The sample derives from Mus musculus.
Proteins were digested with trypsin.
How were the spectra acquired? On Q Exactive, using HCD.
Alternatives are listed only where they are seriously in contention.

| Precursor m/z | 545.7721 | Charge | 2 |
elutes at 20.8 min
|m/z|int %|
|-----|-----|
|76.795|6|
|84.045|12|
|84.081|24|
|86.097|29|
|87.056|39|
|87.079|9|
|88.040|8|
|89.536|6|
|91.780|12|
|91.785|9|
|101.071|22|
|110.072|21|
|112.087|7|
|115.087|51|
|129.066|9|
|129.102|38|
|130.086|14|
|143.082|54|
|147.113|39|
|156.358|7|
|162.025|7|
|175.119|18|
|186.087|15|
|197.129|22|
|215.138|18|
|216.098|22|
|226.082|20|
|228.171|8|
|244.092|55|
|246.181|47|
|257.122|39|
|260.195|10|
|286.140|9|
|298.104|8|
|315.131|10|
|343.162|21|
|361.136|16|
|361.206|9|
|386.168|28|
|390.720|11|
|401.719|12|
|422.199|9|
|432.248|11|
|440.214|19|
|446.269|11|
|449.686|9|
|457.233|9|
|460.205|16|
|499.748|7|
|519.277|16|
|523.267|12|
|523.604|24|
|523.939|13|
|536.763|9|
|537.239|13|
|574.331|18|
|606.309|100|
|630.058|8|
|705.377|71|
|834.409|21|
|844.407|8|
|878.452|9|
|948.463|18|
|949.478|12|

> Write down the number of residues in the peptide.
Its length is 11 residues.

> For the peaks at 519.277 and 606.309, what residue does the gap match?
Observed 87.032, residue mass 87.032, matched to serine (S).

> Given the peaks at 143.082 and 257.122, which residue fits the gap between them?
The separation is 114.040, consistent with asparagine (N) at residue mass 114.043.

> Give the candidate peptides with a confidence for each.
- AANEVSSADVK [0.99]

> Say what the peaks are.
y1 (147.113), y2 (246.181), y3 (361.206), y4 (432.248), y5 (519.277), y6 (606.309), y7 (705.377), y9 (948.463), b2 (143.082), b3 (257.122), b4 (386.168), y1-H2O (129.102), y1-NH3 (130.086), y2-H2O (228.171), a2 (115.087), precursor-H2O^2 (536.763), int(AN) (186.087), int(NE-CO) (216.098), int(NE-H2O) (226.082), int(NE) (244.092), int(ADV) (286.140), int(ANE) (315.131), int(NEV) (343.162), int(SSAD) (361.136), imm. E-H2O (84.045), imm. K-NH3 (84.081), imm. N (87.056), imm. D (88.040)

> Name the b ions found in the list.
b2, b3 and b4.

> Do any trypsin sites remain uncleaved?
No missed cleavages.

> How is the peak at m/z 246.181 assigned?
You are looking at y2 at m/z 246.181, which corresponds to the last 2 residues (VK), charge 1+.